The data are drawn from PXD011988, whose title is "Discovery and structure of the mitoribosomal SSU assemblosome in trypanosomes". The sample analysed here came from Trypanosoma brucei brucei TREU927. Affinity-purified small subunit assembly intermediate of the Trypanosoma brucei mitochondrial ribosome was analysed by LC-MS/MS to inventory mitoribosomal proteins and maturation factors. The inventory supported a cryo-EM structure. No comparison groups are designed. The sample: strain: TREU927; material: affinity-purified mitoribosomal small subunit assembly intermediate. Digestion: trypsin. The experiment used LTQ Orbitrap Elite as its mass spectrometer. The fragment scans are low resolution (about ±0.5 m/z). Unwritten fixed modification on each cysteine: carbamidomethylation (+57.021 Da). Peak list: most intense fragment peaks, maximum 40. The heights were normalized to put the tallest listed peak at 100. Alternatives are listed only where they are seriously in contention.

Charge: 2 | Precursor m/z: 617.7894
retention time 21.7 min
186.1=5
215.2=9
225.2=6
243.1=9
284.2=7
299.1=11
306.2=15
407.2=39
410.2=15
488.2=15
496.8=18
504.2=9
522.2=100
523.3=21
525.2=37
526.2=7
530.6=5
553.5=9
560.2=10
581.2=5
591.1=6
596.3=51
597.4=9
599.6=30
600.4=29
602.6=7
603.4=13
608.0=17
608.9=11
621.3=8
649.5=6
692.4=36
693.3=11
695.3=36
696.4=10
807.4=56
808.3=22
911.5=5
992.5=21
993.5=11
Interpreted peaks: y2 (306.2); y3 (407.2); y4 (522.2); y5 (621.3); y6 (692.4); y7 (807.4); y9 (992.5); y9(2+) (496.8); y10(2+) (553.5); b2 (243.1); y4-H2O (504.2); y5-H2O (603.4); b2-H2O (225.2); b4-H2O (410.2); b5-H2O (525.2); b6-H2O (596.3); b7-H2O (695.3); b9-H2O (911.5); a2 (215.2); y4 isotope (523.3); b6-H2O isotope (597.4); y6 isotope (693.3); y7 isotope (808.3); y9 isotope (993.5)
Assignment: ELGQDAVDTMR (very strong)
PTMs: none; Elemental formula: C49H83N15O20S; Monoisotopic mass: 1233.5660 Da; Error: -1.4 ppm; Explained intensity: 76%; Bonds covered: 8 of 10; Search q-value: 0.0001; Precursor neutral mass: 1233.564 Da